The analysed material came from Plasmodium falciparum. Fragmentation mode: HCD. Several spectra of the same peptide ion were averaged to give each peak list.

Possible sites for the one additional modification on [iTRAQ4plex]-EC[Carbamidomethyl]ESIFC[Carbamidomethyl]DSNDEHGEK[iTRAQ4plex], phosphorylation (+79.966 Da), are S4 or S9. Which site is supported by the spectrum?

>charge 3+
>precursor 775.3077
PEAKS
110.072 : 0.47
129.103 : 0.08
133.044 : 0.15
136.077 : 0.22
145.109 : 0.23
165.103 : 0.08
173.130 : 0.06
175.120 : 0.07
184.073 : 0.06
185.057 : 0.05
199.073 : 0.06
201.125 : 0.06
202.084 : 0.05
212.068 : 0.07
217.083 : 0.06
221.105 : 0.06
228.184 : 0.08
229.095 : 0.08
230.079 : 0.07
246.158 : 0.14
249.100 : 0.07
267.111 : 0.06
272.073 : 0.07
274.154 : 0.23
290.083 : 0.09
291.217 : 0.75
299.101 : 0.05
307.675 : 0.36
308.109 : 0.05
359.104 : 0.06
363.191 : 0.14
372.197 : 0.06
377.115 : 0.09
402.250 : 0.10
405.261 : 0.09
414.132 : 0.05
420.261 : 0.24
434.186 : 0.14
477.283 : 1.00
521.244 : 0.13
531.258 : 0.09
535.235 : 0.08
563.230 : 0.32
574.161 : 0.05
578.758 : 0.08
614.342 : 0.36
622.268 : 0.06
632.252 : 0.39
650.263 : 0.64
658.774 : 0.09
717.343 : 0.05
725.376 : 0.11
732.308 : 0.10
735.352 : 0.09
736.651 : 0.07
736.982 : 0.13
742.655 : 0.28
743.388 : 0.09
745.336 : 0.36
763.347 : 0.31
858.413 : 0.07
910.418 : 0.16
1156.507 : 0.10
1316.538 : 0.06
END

It is S9, and not S4, that fits b4 at 650.263, b5 at 763.347 and b6 at 910.418. S9 is the site: [iTRAQ4plex]-EC[Carbamidomethyl]ESIFC[Carbamidomethyl]DS[Phospho]NDEHGEK[iTRAQ4plex].

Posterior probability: 99%
Peak labels: {"imm(H)": 110.07, "imm(C(cam))": 133.04, "whole tag": 145.11, "int. SI-CO": 173.13, "int. ES-H2O": 199.07, "int. SI": 201.13, "int. ND-CO": 202.08, "int. ES": 217.08, "int. ND": 230.08, "a1": 246.16, "int. EH-H2O": 249.10, "int. EH": 267.11, "int. C[Carbamidomethyl]E-H2O": 272.07, "b1": 274.15, "int. C[Carbamidomethyl]E": 290.08, "y1": 291.22, "y4++": 307.68, "int. FC[Carbamidomethyl]": 308.11, "int. C[Carbamidomethyl]ES-H2O": 359.10, "y5-H2O++": 363.19, "y5++": 372.20, "int. C[Carbamidomethyl]ES": 377.12, "y2-H2O": 402.25, "y2": 420.26, "b2": 434.19, "y3": 477.28, "y8-H3PO4++": 521.24, "a3": 535.24, "b3": 563.23, "y9-H3PO4++": 578.76, "y4": 614.34, "a4": 622.27, "b4-H2O": 632.25, "b4": 650.26, "y10-H3PO4++": 658.77, "y5-H2O": 725.38, "y11-H3PO4++": 732.31, "a5": 735.35, "prec-H3PO4+++": 742.66, "y5": 743.39, "b5-H2O": 745.34, "b5": 763.35, "y6": 858.41, "b6": 910.42, "y9-H3PO4": 1156.51, "y10-H3PO4": 1316.54}